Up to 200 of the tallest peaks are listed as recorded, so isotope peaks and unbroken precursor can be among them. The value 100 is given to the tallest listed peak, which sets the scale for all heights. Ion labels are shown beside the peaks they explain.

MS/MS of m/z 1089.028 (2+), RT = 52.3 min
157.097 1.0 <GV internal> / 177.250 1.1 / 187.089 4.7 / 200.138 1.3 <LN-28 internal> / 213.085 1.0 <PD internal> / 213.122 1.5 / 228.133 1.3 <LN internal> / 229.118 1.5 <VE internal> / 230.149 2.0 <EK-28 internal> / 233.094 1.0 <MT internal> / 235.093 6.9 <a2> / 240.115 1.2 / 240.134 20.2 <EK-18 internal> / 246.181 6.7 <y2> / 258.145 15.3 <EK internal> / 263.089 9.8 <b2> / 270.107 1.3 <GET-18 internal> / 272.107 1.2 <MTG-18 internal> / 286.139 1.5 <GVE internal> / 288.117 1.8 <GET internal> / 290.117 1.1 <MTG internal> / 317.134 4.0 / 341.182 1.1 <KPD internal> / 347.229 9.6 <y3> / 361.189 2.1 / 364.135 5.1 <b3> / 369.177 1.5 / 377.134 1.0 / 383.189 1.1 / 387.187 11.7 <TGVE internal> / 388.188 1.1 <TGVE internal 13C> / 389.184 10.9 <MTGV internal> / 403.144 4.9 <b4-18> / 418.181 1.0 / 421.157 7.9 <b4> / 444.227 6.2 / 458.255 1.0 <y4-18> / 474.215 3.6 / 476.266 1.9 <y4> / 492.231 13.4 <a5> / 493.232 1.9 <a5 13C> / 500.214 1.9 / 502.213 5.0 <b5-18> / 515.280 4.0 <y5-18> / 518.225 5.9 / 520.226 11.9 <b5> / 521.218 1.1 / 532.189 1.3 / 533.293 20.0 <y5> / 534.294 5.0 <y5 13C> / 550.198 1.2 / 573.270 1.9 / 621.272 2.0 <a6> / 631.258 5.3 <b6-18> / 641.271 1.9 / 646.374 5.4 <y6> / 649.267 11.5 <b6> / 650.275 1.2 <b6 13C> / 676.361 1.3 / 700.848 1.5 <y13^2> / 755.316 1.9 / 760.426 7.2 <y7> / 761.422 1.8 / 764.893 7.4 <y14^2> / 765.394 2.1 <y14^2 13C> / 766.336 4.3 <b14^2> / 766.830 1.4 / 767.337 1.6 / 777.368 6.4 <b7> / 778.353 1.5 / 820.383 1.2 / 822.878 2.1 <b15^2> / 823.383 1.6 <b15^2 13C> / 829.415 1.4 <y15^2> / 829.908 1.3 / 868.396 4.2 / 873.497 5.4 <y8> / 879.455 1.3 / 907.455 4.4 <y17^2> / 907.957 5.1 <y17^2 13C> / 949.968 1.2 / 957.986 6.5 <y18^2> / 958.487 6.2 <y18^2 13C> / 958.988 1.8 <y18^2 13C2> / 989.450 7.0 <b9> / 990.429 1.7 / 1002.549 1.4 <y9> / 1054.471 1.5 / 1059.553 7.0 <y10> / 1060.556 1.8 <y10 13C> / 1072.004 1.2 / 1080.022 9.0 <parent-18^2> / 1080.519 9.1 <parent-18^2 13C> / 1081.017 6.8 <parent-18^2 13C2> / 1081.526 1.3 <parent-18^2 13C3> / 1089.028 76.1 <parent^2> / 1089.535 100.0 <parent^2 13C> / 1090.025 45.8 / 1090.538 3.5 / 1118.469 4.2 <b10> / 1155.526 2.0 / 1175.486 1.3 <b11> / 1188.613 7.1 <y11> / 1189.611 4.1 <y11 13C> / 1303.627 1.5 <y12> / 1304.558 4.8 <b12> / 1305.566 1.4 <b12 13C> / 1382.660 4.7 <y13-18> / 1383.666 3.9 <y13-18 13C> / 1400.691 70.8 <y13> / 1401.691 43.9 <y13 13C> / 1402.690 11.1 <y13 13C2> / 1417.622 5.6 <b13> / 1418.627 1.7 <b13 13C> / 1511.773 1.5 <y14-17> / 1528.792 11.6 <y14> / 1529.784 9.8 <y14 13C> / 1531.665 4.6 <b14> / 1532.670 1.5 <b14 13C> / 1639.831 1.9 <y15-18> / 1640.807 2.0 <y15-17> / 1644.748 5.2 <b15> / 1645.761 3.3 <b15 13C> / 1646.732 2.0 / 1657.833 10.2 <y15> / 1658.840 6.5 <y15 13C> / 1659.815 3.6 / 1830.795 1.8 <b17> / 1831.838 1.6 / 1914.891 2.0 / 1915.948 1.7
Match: MMTGVEKPDEGELNIGETVK (confidence 0.99)
Explained intensity: 85%
Bonds covered: 17 of 19
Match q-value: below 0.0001
Protein's organism: Myxococcus xanthus
Measured neutral mass: 2176.041 Da

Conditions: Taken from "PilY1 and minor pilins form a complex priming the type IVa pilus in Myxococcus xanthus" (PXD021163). Species of origin: Myxococcus xanthus DK 1622. Conditions of this sample: strain: DK1622 derivative. The proteins were cleaved with trypsin. The peptides were measured on Q Exactive.